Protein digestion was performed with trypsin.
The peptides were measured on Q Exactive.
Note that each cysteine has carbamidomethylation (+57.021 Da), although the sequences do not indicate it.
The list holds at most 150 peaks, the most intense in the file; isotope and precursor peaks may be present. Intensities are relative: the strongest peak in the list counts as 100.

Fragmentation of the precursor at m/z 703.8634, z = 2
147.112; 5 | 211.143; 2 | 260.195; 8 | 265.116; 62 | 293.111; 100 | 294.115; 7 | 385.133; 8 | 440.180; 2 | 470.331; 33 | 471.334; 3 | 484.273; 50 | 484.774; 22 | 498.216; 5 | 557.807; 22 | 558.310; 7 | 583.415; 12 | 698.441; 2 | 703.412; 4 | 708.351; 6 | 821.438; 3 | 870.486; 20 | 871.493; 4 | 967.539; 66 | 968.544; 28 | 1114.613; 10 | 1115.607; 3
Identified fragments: 147.112 y_1 +K; 260.195 y_2 +I; 470.331 y_4 +PI; 583.415 y_5 +L; 698.441 y_6 +D; 870.486 y_8 +GD; 967.539 y_9 +P; 484.273 y_9^2; 1114.613 y_10 +F; 557.807 y_10^2; 293.111 b_2 +YE; 440.180 b_3 +F; 265.116 a_2; 211.143 internal LP; 385.133 internal PGDD; 498.216 internal PGDDL; 294.115 b_2 13C; 471.334 y_4 13C; 484.774 y_9^2 13C; 558.310 y_10^2 13C; 871.493 y_8 13C; 968.544 y_9 13C; 1115.607 y_10 13C
Proposed sequence: YEFPGDDLPIIK
Conf.: 99%
PTMs: none
Precursor mass error: -0.5 ppm
Intensity explained: 97%
Bond coverage: 8 of 11
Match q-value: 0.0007
Residues the ladder does not order: Y1-E2, G5-D6, P9-I10